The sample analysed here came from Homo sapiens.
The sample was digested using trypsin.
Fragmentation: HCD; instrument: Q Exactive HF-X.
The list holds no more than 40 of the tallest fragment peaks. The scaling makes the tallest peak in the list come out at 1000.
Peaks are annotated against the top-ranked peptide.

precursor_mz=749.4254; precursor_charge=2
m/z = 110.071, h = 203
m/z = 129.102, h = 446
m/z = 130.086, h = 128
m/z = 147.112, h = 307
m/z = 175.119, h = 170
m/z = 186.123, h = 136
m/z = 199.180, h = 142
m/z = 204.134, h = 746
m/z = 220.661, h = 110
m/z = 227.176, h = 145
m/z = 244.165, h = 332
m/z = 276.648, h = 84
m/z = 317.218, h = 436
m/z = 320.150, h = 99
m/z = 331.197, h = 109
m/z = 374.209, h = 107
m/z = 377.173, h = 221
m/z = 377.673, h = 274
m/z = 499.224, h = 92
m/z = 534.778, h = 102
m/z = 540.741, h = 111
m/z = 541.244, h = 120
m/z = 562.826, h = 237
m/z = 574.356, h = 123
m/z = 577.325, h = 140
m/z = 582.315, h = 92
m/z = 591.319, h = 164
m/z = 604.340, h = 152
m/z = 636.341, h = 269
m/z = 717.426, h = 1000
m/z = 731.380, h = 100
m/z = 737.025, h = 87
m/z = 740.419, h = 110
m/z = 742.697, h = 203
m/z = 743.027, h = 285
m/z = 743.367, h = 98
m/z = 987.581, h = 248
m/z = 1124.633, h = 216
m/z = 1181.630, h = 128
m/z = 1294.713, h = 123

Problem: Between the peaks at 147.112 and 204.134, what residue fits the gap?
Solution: The match is glycine (G): gap 57.022, residue mass 57.021.

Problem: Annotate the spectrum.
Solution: 147.11 (y1) | 204.13 (y2) | 317.22 (y3) | 574.36 (y6) | 987.58 (y10) | 1124.63 (y11) | 562.83 (y11^2) | 636.34 (y12^2) | 227.18 (b2) | 374.21 (b3) | 534.78 (b10^2) | 1181.63 (b11) | 591.32 (b11^2) | 1294.71 (b12) | 129.10 (y1-H2O) | 130.09 (y1-NH3) | 186.12 (y2-H2O) | 604.34 (y12-CH4SO^2) | 582.32 (b11-H2O^2) | 199.18 (a2) | 717.43 (precursor-CH4SO^2) | 740.42 (precursor-H2O^2) | 110.07 (imm. H)

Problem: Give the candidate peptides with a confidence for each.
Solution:
1. LLM[+15.9949]HGKEVGSIIGK - secure, 99%

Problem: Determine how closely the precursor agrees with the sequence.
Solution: -1.5 ppm, based on a calculated m/z of 749.4265.

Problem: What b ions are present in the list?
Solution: b2, b3, b10, b11 and b12.

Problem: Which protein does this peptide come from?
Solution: Poly(rC)-binding protein 1 (PCBP1, Q15365), residues 18 to 31 (other genes whose proteins hold it: 2).